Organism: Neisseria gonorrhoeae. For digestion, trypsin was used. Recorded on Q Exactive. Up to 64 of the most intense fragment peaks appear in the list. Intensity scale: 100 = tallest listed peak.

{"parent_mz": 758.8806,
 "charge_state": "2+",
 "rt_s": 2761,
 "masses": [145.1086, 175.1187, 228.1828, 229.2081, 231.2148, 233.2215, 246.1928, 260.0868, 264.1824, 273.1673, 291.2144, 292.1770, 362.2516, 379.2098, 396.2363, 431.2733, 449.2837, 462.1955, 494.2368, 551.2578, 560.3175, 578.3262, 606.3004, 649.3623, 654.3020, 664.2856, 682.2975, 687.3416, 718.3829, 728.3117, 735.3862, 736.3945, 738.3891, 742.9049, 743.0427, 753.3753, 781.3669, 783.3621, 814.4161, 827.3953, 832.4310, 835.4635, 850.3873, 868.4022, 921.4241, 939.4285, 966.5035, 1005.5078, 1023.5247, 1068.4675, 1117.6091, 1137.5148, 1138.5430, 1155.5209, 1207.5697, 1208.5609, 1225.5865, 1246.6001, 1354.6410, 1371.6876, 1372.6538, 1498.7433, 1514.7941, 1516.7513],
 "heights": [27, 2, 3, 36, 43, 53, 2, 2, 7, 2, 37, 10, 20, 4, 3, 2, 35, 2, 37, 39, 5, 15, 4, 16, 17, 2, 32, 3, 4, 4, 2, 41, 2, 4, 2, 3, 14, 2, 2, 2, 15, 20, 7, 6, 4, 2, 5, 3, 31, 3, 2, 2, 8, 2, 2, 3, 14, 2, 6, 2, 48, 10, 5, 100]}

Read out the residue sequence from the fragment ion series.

The precursor's neutral mass is 1515.747 Da, given m/z 758.8806 and charge 2+.

Starting from water plus a proton (19.018), the y series reads from the C-terminus:
y1 291.2144: +272.1966 = K(+144.10)
y2 362.2516: +71.0372 = A
y3 449.2837: +87.0321 = S
y4 578.3262: +129.0425 = E
y5 649.3623: +71.0361 = A
y6 736.3945: +87.0322 = S
y7 835.4635: +99.0690 = V
y8 966.5035: +131.0400 = M
y9 1023.5247: +57.0212 = G
y10 1138.5430: +115.0183 = D
y11 1225.5865: +87.0435 = S
Remainder from the last y ion to MH+: 291.17 = F with the terminal +144.10

Starting from a proton (1.007), the b series reads from the N-terminus:
b1 292.1770: +291.1697 = F with the terminal +144.10
b2 379.2098: +87.0328 = S
b3 494.2368: +115.0270 = D
b4 551.2578: +57.0210 = G
b5 682.2975: +131.0397 = M
b6 781.3669: +99.0694 = V
b7 868.4022: +87.0353 = S
b8 939.4285: +71.0263 = A

Record: peptide (+144.10)-FSDGMVSAESAK(+144.10), matched; mass 1515.748 Da, calculated.

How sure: 0.99
Annotation: 1516.7513 (precursor) | 736.3945 (y6) | 551.2578 (b4) | 494.2368 (b3) | 291.2144 (y1) | 449.2837 (y3) | 682.2975 (b5) | 1023.5247 (y9) | 145.1086 (whole tag) | 362.2516 (y2) | 835.4635 (y7) | 654.3020 (a5) | 649.3623 (y5) | 578.3262 (y4) | 781.3669 (b6) | 1225.5865 (y11) | 292.1770 (b1) | 1138.5430 (y10) | 850.3873 (b7-H2O) | 264.1824 (a1) | 868.4022 (b7) | 966.5035 (y8) | 560.3175 (y4-H2O) | 921.4241 (b8-H2O) | 379.2098 (b2) | 718.3829 (y6-H2O) | 753.3753 (a6) | 1005.5078 (y9-H2O) | 431.2733 (y3-H2O) | 939.4285 (b8) | 664.2856 (b5-H2O) | 260.0868 (internal SDG) | 1207.5697 (y11-H2O)